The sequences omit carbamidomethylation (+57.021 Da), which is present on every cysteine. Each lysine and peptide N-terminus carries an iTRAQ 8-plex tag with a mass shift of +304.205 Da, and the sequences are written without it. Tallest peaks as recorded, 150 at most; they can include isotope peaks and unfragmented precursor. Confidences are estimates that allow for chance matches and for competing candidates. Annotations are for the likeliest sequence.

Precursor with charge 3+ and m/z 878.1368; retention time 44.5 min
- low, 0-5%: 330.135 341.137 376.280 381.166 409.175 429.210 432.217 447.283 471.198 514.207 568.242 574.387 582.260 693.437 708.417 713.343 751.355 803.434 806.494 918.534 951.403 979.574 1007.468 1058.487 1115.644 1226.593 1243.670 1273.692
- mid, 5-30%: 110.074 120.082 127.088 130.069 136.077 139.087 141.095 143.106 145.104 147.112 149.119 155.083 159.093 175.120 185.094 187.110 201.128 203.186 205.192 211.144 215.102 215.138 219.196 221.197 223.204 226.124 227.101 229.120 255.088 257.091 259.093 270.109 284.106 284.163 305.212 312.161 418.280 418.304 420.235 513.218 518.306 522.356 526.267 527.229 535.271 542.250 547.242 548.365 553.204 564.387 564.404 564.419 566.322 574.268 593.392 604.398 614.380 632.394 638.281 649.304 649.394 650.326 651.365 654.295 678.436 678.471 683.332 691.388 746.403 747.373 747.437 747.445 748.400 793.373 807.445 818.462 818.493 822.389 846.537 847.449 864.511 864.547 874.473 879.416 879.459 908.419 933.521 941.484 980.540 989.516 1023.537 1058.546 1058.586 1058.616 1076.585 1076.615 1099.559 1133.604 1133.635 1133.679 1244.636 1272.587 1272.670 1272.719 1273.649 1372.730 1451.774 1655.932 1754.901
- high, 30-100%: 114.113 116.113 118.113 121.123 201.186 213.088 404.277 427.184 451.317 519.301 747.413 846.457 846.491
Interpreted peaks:
451.317 y1
564.404 y2
678.436 y3
864.511 y4
1076.615 y6
1133.635 y7
404.277 b1
519.301 b2
632.394 b3
747.413 b4
846.491 b5
1058.586 b7
1272.670 b9
1243.670 y8-H2O
1244.636 y8-NH3
614.380 b3-H2O
376.280 a1
604.398 a3
818.493 a5
270.109 int(GPD)
427.184 int(DVPD)
159.093 immonium W
305.212 cleaved tag
114.113 reporter
116.113 reporter
118.113 reporter
Possible identities:
1. VDIDVPDVDVQGPDWNLK - 99%
Chemical formula: C104[13C]14H186N28[15N]2O37; Calculated mass: 2631.4006 Da; Precursor error: -4.5 ppm; Bonds covered: 13 of 17; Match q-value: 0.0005; Protein: AHNAK nucleoprotein (AHNAK, A0ABI8ARF9); Position in protein: 1157-1174; Taxon: Felis catus; Observed mass: 2631.389 Da; Residues the ladder does not order: P6-D7, V8-D9, V10-Q11, P13-D14

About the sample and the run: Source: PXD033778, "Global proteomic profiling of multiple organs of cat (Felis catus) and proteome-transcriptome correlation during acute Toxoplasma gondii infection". The sample was prepared from Felis catus. The sample: time: 7 days post-infection. Proteins were proteolysed with trypsin. Spectrometer: TripleTOF 5600.